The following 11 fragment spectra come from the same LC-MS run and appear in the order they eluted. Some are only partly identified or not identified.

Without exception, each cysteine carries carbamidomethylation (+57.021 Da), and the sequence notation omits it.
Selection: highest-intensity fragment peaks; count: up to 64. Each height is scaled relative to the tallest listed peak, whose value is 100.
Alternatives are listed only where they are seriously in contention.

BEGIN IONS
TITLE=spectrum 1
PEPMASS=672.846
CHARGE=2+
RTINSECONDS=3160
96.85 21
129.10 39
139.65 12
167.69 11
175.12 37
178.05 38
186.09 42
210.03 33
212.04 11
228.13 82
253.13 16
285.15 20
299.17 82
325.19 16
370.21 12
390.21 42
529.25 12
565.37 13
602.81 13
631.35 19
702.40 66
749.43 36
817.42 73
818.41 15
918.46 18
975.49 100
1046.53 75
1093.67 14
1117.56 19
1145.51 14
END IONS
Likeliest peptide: LNAAGTN[Deamidated]AQLGASR (0.99)
Share of listed intensity explained: 60%
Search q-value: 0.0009
Source protein: UDP-N-acetylmuramate--L-alanine ligase (murC, Q9HW02)
Protein positions: 152-165
Observed mass: 1343.677 Da
Assigned peaks: 175.12 y1 | 186.09 int NA | 228.13 b2 | 299.17 b3 | 370.21 b4 | 390.21 y4 | 631.35 y6 | 817.42 y8 | 918.46 y9 | 975.49 y10 | 1046.53 y11 | 1117.56 y12

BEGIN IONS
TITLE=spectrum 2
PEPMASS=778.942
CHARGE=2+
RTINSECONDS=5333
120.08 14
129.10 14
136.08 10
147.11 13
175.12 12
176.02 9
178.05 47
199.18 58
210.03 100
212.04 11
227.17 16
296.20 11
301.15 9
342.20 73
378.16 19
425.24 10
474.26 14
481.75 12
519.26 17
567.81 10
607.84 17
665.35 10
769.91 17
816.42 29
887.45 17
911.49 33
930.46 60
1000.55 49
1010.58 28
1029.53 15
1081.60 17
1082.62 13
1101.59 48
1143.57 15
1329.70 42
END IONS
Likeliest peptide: LLDLTLAGREPTEK isolated at M+1 (0.99)
Share of listed intensity explained: 46%
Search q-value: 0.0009
Source protein: Succinylglutamate desuccinylase (astE, O50177)
Protein positions: 7-20
Observed mass: 1555.869 Da (M+1 peak)
Assigned peaks: 129.10 y1-H2O | 147.11 y1 | 199.18 a2 | 227.17 b2 | 342.20 b3 | 474.26 y4 | 607.84 y11²⁺ | 665.35 y12²⁺ | 816.42 y7 | 887.45 y8 | 1000.55 y9 | 1082.62 b10 | 1101.59 y10 | 1329.70 y12

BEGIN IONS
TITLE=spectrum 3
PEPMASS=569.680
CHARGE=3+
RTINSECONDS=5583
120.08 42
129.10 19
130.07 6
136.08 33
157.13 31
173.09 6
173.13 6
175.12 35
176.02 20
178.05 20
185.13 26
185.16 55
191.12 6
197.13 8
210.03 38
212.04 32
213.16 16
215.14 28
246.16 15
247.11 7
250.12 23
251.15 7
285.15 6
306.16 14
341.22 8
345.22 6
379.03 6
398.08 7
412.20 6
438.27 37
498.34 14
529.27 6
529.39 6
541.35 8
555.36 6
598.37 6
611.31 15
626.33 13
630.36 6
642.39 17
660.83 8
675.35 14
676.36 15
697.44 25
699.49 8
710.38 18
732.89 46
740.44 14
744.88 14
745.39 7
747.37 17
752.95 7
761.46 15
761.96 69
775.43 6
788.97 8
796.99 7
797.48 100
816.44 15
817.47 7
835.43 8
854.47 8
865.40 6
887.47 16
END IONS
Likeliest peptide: IAEVRPQVN[Deamidated]GIILKR (0.70)
Observed mass: 1706.018 Da
Assigned peaks: 157.13 a2 | 175.12 y1 | 185.13 b2 | 529.39 y4 | 697.44 y12²⁺ | 699.49 y6 | 752.95 y13-H2O²⁺ | 761.96 y13²⁺ | 788.97 y14-NH3²⁺ | 797.48 y14²⁺

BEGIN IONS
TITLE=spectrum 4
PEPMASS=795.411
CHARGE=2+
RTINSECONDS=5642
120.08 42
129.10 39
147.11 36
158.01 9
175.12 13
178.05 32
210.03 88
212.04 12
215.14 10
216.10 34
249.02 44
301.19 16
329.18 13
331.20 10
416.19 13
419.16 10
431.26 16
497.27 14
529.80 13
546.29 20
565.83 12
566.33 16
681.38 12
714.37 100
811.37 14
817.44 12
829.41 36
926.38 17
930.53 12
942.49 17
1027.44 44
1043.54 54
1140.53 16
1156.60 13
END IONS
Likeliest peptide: AFNTLTLDPAN[Deamidated]GQVK (0.98)
Share of listed intensity explained: 50%
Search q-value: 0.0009
Source protein: Probable oxidoreductase (PA4513, Q9HVQ8)
Protein positions: 296-310
Observed mass: 1588.807 Da
Assigned peaks: 120.08 immonium F | 129.10 y1-H2O | 147.11 y1 | 215.14 int TL | 216.10 int NT | 329.18 int NTL | 416.19 b4-H2O | 431.26 y4 | 546.29 y5 | 714.37 y7 | 829.41 y8 | 942.49 y9 | 1043.54 y10

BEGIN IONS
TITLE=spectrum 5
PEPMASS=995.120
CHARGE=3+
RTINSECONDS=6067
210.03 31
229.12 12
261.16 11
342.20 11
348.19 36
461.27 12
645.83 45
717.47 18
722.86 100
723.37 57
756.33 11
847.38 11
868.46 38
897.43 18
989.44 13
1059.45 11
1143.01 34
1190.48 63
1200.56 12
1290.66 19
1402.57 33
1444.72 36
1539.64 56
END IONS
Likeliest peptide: IDLENNPQEDPDHPGPPNNPFYISGGK with a sodium ion in place of a proton (+21.982 Da); the site is not settled (0.40)
Observed mass: 2982.338 Da
Assigned peaks: 229.12 b2 | 261.16 y3 | 342.20 b3 | 348.19 y4 | 461.27 y5 | 645.83 y12²⁺ | 722.86 y14²⁺ | 868.46 y8 | 897.43 y17²⁺ | 989.44 p-NH3³⁺ | 1143.01 y21²⁺ | 1190.48 b10 | 1290.66 y12 | 1402.57 b12 | 1444.72 y14 | 1539.64 b13

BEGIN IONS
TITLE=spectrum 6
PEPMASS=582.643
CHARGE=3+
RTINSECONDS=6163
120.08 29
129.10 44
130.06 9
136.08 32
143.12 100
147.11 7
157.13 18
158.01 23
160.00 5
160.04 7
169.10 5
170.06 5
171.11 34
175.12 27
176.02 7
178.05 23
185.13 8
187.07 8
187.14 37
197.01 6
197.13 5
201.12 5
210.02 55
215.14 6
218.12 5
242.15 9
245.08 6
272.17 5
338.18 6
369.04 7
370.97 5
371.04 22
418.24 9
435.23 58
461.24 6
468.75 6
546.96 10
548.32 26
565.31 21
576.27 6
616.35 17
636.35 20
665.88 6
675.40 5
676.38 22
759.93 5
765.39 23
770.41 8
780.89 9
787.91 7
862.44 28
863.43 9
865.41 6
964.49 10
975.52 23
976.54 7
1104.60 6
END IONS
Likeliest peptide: GLEDVKQLGEQLPYR isolated at M+1 (0.90)
Share of listed intensity explained: 46%
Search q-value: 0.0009
Source protein: Chaperone protein HscA homolog (hscA, Q51382)
Protein positions: 92-106
Observed mass: 1744.907 Da (M+1 peak)
Assigned peaks: 136.08 immonium Y | 143.12 a2 | 171.11 b2 | 175.12 y1 | 187.07 int GE | 218.12 y3²⁺ | 242.15 int QL | 245.08 int ED | 338.18 y2 | 435.23 y3 | 548.32 y4 | 616.35 y10²⁺ | 665.88 y11²⁺ | 676.38 y5 | 770.41 b7 | 787.91 y13²⁺ | 862.44 y7 | 975.52 y8

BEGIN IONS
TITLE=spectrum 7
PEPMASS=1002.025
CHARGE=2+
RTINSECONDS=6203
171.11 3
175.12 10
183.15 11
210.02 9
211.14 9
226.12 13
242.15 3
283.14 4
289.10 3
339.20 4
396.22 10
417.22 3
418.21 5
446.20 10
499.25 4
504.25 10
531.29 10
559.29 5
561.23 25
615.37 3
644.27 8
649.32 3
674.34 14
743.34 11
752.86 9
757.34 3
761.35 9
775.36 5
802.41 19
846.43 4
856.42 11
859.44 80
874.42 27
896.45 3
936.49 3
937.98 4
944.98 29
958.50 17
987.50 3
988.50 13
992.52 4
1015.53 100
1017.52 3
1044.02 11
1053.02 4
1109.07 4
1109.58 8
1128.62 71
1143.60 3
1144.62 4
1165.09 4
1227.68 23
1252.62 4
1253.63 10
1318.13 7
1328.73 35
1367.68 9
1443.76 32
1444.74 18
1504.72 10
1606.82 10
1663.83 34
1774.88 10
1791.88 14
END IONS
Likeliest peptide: LPQGYDTVLGVGGAGLSGGQR isolated at M+1 (0.99)
Share of listed intensity explained: 80%
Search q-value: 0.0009
Source protein: Alkaline protease secretion ATP-binding protein AprD (aprD, Q03024)
Protein positions: 454-474
Observed mass: 2002.035 Da (M+1 peak)
Assigned peaks: 171.11 int LG | 175.12 y1 | 183.15 a2 | 211.14 b2 | 226.12 int PQ | 242.15 int AGL | 283.14 int PQG | 339.20 b3 | 396.22 b4 | 417.22 y4 | 446.20 int PQGY | 504.25 y5 | 531.29 a5 | 559.29 b5 | 561.23 int PQGYD | 757.34 b7-H2O | 775.36 b7 | 802.41 y9 | 846.43 a8 | 856.42 b8-H2O | 859.44 y10 | 874.42 b8 | 896.45 y19²⁺ | 944.98 y20²⁺ | 958.50 y11 | 987.50 b9 | 988.50 b9 iso1 | 992.52 p-H2O²⁺ | 1015.53 y12 | 1128.62 y13 | 1143.60 b11 | 1227.68 y14 | 1328.73 y15 | 1367.68 b15-H2O | 1443.76 y16 | 1606.82 y17 | 1663.83 y18 | 1774.88 y19-NH3 | 1791.88 y19

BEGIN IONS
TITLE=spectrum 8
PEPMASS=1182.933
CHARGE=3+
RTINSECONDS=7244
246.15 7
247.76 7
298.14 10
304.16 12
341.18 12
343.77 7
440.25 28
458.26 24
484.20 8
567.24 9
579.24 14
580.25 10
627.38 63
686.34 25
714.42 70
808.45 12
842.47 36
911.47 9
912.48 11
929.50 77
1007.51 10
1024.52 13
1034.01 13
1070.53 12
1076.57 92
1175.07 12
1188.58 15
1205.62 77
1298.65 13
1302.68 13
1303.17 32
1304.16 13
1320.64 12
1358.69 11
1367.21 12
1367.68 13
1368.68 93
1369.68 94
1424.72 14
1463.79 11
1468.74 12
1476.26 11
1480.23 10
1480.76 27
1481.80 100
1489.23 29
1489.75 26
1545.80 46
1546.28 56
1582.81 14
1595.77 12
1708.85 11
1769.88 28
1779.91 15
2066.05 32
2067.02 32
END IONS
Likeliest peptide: VATSVIEDQPLRATPAEGETLYEFSQSPLLER (0.90)
Share of listed intensity explained: 64%
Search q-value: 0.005
Source protein: L-2,4-diaminobutyrate:2-ketoglutarate 4-aminotransferase, PvdH (pvdH, Q9I168)
Protein positions: 3-34
Observed mass: 3545.777 Da
Peptide ends: one end was not made by the enzyme
Assigned peaks: 298.14 int PAE | 304.16 y2 | 341.18 b4-H2O | 440.25 b5-H2O | 458.26 b5 | 484.20 int PAEGE | 627.38 y5 | 714.42 y6 | 842.47 y7 | 912.48 y8-NH3 | 929.50 y8 | 1024.52 b20-H2O²⁺ | 1076.57 y9 | 1188.58 y10-NH3 | 1205.62 y10 | 1302.68 y23²⁺ | 1303.17 y23²⁺ iso1 | 1368.68 y11 | 1369.68 y11 iso1 | 1463.79 b14-H2O | 1480.23 y26-NH3²⁺ | 1481.80 b14 | 1582.81 y13 | 2066.05 b20

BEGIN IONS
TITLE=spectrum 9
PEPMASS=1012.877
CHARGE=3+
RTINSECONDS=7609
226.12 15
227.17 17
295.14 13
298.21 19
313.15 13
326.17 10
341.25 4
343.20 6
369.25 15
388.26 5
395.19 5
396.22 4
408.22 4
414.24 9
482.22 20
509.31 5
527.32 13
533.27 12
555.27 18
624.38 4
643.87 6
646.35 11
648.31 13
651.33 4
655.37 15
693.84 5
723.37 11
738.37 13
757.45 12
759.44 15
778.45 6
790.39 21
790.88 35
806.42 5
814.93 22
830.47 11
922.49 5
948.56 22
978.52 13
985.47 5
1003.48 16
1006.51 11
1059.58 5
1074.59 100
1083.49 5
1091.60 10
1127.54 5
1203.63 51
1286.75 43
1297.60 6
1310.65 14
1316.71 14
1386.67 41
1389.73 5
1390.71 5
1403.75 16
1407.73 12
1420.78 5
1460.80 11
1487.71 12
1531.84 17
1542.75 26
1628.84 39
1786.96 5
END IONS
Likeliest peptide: LLAAPASPADALGTSAPQSLEPFALLSAAER isolated at M+1 (0.99)
Share of listed intensity explained: 52%
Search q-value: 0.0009
Source protein: AMB antimetabolite synthetase AmbE (ambE, Q9I1H3)
Protein positions: 1320-1350
Observed mass: 3035.609 Da (M+1 peak)
Assigned peaks: 226.12 int PQ | 227.17 b2 | 295.14 int PQS-H2O | 298.21 b3 | 313.15 int PQS | 341.25 a4 | 343.20 int ALGT | 369.25 b4 | 533.27 y5 | 555.27 int PQSLE | 624.38 b7 | 646.35 y6 | 759.44 y7 | 806.42 y15-NH3²⁺ | 814.93 y15²⁺ | 830.47 y8 | 978.52 b11 | 1074.59 y10 | 1091.60 b12 | 1203.63 y11 | 1316.71 y12 | 1389.73 b16-H2O | 1403.75 y13 | 1407.73 b16 | 1531.84 y14 | 1628.84 y15 | 1786.96 y17

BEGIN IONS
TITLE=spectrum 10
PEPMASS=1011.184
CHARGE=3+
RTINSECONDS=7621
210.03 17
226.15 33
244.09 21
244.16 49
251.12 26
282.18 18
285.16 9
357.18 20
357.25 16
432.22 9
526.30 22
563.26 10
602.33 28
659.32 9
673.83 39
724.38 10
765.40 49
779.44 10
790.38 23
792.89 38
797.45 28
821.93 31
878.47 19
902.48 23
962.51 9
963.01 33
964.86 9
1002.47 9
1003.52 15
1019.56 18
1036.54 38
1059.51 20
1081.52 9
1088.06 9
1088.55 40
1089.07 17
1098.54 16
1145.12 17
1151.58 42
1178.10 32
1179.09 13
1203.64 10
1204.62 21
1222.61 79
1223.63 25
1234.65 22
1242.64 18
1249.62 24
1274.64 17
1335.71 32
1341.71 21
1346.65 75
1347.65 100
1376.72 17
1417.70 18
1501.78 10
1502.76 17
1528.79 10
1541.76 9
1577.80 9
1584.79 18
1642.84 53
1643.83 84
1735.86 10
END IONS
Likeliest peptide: SLDGLQ[Deamidated]EIGFDGLAIGGLSVGEPKEEMIR (0.40); alternatively SLDGLQEIGFDGLAIGGLSVGEPKEEMIR isolated at M+1 (0.20)
A deamidated peptide is hard to tell from a heavier isotope of the unmodified one.
Observed mass: 3030.530 Da
Assigned peaks (best match): 659.32 y5-H2O | 902.48 y7 | 1088.06 y21²⁺ | 1088.55 y9 | 1178.10 b24²⁺ | 1242.64 b25²⁺ | 1274.64 y11 | 1346.65 b13 | 1347.65 b13 iso1 | 1417.70 b14 | 1501.78 y14

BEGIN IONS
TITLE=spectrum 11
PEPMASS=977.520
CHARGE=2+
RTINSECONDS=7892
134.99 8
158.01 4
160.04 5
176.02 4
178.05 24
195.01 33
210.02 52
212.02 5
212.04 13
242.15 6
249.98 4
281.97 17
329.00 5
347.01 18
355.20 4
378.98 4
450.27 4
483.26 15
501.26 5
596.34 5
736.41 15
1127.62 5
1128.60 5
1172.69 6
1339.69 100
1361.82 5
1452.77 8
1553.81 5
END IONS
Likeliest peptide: AGLSATLPDFMLPAFFVR isolated at M+1 (0.90)
Share of listed intensity explained: 43%
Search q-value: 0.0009
Source protein: Probable non-ribosomal peptide synthetase (PA3327, Q9HYR8)
Protein positions: 905-922
Observed mass: 1953.025 Da (M+1 peak)
Assigned peaks: 242.15 b3 | 483.26 b6-H2O | 501.26 b6 | 596.34 b7-H2O | 736.41 y6 | 1127.62 y9 | 1339.69 y11 | 1452.77 y12 | 1553.81 y13

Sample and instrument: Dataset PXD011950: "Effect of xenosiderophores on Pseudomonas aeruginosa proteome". Sample origin: Pseudomonas aeruginosa PAO1. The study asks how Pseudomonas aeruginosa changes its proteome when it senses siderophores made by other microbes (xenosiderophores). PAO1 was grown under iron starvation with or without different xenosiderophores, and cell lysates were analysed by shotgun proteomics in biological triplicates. Sample conditions: strain: PAO1; material: cell lysate; medium: iron-starvation medium. Proteolysis was carried out with trypsin. Instrument of acquisition: Q Exactive.